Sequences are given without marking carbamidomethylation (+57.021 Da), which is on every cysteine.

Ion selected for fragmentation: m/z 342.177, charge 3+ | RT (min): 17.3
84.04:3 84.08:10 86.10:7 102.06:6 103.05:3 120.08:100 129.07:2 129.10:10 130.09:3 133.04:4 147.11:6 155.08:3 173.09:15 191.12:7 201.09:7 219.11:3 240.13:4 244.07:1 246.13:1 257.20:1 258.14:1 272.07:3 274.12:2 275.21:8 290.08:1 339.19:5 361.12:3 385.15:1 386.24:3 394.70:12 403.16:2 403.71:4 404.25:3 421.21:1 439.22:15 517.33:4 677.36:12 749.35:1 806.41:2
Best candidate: FAECLEKK
Posterior probability: 99%
Could also be: none found
Mods: only the fixed ones; Formula: C45H73N11O14S; Backbone bonds with an ion: 7 of 7; Source protein: Serine/arginine repetitive matrix protein 1 (SRRM1, Q8IYB3); Order not shown by the fragments: none
Peak identities: 84.04 immonium E-H2O, 84.08 immonium K-NH3, 86.10 immonium L/I, 102.06 immonium E, 120.08 immonium F, 129.10 y1-H2O, 130.09 y1-NH3, 133.04 immonium C(cam), 147.11 y1, 173.09 internal-AE-CO, 191.12 a2, 201.09 internal-AE, 219.11 b2, 240.13 internal-EK-H2O, 246.13 internal-CL-CO, 257.20 y2-H2O, 258.14 internal-EK, 272.07 internal-EC-H2O, 274.12 internal-CL, 275.21 y2, 290.08 internal-EC, 339.19 y5++, 361.12 internal-AEC, 385.15 internal-ECL-H2O, 386.24 y3-H2O, 394.70 y6-H2O++, 403.16 internal-ECL, 403.71 y6++, 404.25 y3, 439.22 y7++, 517.33 y4, 677.36 y5, 806.41 y6

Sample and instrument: Sampled organism(s): Homo sapiens. Recorded for this sample: strain: HEK293T; material: cells. Proteins were subjected to digestion with trypsin. The peptide ions were fragmented by HCD.